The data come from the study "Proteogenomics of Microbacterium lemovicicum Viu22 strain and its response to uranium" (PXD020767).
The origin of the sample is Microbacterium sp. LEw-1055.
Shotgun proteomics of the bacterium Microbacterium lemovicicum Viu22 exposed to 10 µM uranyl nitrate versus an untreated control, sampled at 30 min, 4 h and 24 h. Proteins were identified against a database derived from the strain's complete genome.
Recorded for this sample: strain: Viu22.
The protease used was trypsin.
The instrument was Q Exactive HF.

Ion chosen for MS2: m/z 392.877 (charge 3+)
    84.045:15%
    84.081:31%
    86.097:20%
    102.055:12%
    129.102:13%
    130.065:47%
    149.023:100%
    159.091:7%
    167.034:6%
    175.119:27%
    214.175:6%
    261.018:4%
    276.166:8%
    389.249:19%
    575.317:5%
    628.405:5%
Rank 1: KWWTGELTR, likely, 75%; else KWWTGEITR, long shot, 20%
I/L variants: identical fragment masses.
Measured neutral mass: 1175.609 Da
Assigned peaks (best match): 175.12 y1 +R | 276.17 y2 +T | 389.25 y3 +L | 575.32 y5 +GE | 84.05 imm. E-H2O | 84.08 imm. K-NH3 | 86.10 imm. L/I | 102.06 imm. E | 159.09 imm. W